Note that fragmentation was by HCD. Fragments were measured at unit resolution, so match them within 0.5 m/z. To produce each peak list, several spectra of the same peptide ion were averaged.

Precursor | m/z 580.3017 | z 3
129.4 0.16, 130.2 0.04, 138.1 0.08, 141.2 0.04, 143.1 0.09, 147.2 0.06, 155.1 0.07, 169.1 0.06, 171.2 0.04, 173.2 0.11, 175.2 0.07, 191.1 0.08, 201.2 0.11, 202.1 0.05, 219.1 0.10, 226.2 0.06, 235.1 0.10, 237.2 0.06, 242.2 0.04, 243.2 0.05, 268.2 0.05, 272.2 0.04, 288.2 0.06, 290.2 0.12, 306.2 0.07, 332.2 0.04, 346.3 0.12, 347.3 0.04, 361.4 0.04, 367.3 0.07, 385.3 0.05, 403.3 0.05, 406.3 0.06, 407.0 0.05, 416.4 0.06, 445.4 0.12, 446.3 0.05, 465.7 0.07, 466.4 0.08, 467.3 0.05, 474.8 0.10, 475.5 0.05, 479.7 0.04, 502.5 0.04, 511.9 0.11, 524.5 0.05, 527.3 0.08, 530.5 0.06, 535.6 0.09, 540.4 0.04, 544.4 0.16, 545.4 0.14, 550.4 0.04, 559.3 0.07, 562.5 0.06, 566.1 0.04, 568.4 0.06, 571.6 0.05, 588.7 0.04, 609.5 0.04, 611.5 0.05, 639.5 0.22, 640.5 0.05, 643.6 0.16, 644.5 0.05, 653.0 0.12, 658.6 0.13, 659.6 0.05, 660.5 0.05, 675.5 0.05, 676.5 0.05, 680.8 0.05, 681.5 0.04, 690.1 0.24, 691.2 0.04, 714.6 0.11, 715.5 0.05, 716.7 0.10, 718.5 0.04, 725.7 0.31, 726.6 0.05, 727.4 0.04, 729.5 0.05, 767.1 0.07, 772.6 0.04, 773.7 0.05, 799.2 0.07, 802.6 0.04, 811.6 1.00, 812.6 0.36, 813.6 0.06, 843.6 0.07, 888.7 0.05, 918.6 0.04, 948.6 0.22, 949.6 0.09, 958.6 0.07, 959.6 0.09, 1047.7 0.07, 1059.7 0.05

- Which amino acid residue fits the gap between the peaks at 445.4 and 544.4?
  The observed gap, 99.0, agrees with the residue mass of valine (V), 99.1.

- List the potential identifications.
  AAM(+15.99)ATTEVHPAVVVGGGR
Confidence in the match: 99%
Could also be: -

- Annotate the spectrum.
  811.6 = y(9) | 812.6 = y(9) isotope | 725.7 = y(15)++ | 690.1 = y(14)++ | 948.6 = y(10) | 639.5 = y(13)++ | 544.4 = y(6) | 643.6 = y(7) | 445.4 = y(5) | 346.3 = y(4) | 290.2 = b(3) | 714.6 = y(8) | 474.8 = y(10)++ | 716.7 = y(15)-H2O++ | 143.1 = b(2) | 949.6 = y(10) isotope | 175.2 = y(1) | 1047.7 = y(11) | 715.5 = y(8) isotope | 644.5 = y(7) isotope | 524.5 = y(11)++ | 446.3 = y(5) isotope | 361.4 = b(4)

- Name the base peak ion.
  Identity of m/z 811.6: y(9) - the last 9 residues (PAVVVGGGR), charge 1+.

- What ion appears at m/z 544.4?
  That peak, m/z 544.4, is y(6): the last 6 residues (VVGGGR), charge 1+.

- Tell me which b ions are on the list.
  b2, b3 and b4.